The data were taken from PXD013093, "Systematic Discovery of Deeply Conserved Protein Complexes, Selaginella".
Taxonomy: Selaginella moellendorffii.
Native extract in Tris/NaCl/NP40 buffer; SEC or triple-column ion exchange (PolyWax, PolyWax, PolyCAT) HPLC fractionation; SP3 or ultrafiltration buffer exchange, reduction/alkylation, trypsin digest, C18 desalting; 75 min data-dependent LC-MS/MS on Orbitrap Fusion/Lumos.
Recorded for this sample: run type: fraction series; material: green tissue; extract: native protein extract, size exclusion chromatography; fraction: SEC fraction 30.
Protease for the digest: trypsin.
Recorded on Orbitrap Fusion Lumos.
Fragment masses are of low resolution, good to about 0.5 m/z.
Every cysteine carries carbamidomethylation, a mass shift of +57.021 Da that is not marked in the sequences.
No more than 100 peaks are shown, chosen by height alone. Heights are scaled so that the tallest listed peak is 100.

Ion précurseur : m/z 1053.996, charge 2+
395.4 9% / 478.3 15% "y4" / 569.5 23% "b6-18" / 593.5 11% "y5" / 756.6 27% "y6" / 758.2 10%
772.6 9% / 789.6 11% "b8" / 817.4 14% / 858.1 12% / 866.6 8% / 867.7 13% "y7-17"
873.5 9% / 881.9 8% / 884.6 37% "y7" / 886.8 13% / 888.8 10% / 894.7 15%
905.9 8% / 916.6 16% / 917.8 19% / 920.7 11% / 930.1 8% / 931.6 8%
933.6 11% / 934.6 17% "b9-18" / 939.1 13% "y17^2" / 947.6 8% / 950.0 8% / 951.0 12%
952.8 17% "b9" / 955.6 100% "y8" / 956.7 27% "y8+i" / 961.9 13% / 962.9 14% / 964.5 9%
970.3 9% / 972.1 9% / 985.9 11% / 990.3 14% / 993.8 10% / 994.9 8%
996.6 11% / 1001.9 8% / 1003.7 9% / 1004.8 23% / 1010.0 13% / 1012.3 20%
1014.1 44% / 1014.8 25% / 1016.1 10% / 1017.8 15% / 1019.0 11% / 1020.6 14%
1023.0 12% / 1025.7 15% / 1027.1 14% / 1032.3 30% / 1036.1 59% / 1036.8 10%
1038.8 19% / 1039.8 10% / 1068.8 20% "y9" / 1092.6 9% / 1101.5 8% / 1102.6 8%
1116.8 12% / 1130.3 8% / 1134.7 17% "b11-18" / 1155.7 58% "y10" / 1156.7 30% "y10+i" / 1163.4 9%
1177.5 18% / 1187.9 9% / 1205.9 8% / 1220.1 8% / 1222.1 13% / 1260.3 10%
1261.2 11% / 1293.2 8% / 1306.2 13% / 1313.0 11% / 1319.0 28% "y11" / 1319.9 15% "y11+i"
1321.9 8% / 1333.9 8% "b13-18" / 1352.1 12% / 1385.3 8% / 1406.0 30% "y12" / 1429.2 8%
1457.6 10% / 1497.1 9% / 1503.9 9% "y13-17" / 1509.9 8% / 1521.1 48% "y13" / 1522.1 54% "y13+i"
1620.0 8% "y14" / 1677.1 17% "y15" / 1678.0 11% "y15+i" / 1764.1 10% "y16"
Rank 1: ETISGVDSYSIAQYDSPFK
ID confidence: near certain
Modified residues: none
Elemental formula: C94H139N21O34
Calculated mass: 2105.9793 Da
Matched intensity: 42%
Bonds covered: 14 of 18
Neutral mass: 2105.977 Da
Residues the ladder does not order: E1-T2, S16-K19